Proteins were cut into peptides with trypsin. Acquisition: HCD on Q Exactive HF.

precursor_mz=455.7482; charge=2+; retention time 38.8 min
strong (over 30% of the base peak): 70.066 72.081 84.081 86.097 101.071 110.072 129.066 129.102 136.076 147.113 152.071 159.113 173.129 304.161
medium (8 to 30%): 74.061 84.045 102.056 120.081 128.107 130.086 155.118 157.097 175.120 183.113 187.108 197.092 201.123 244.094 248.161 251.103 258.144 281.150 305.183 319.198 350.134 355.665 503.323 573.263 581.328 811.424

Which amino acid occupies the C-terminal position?
Lysine [K].

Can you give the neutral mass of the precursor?
First m/z − 1.00728, then × 2: 909.482 Da.

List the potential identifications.
VTEYLGTK
Match confidence: confident
Could also be: n/a

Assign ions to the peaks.
147.113 = y1, 248.161 = y2, 305.183 = y3, 581.328 = y5, 811.424 = y7, 201.123 = b2, 129.102 = y1-H2O, 130.086 = y1-NH3, 183.113 = b2-H2O, 173.129 = a2, 72.081 = imm(V), 74.061 = imm(T), 84.045 = imm(E-H2O), 84.081 = imm(K-NH3), 86.097 = imm(L/I), 102.056 = imm(E), 136.076 = imm(Y)